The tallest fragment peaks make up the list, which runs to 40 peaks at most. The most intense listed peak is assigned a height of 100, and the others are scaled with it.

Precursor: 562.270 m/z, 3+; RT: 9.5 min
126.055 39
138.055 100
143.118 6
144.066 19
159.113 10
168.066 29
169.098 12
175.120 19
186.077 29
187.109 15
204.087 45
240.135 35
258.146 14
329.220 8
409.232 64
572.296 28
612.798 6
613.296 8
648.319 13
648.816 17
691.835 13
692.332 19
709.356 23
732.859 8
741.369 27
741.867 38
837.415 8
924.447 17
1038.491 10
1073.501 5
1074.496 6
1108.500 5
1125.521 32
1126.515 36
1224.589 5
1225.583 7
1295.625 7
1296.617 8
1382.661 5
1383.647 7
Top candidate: VSAVSNSQHYPHR + O-linked sugar of composition HexNAc1 (+203.079 Da) (site open)
Chance of being right: 0.90
Labelled peaks: 138.055 ox HexNAc fragment, 144.066 ox HexNAc fragment, 159.113 a2, 168.066 ox HexNAc-2H2O, 169.098 b2-18, 175.120 y1, 186.077 ox HexNAc-H2O, 187.109 b2, 204.087 ox HexNAc, 240.135 b3-18, 258.146 b3, 409.232 y3, 572.296 y4, 612.798 y10^2+, 613.296 y10^2+ isotope, 648.319 y11^2+, 648.816 y11^2+ isotope, 691.835 y12^2+, 692.332 y5-17, 709.356 y5, 741.369 Y0^2+, 741.867 Y0^2+ isotope, 837.415 y6, 924.447 y7, 1038.491 y8, 1073.501 b10, 1074.496 b10 isotope, 1108.500 y9-17, 1125.521 y9, 1126.515 y9 isotope, 1224.589 y10, 1225.583 y10 isotope, 1295.625 y11, 1296.617 y11 isotope, 1382.661 y12

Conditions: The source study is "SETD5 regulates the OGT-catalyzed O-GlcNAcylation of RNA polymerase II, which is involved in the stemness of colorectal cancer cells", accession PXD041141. The analysed material came from Homo sapiens. Anti-FLAG immunoprecipitation of SETD5, SDS-PAGE band excision, in-gel tryptic digestion; nanoLC C18 on an Orbitrap Fusion Lumos with HCD and oxonium-ion-triggered EThcD, data-dependent acquisition. The sample: strain: HEK293T; material: cells, anti-FLAG immunoprecipitate (SETD5 gel band); genotype: Flag-SETD5 and OGT overexpression; treatment: Thiamet-G (OGA inhibitor); extract: anti-FLAG immunoprecipitation, in-gel tryptic digest. The protease here was trypsin. MS2 spectra: HCD, acquired on Orbitrap Fusion Lumos.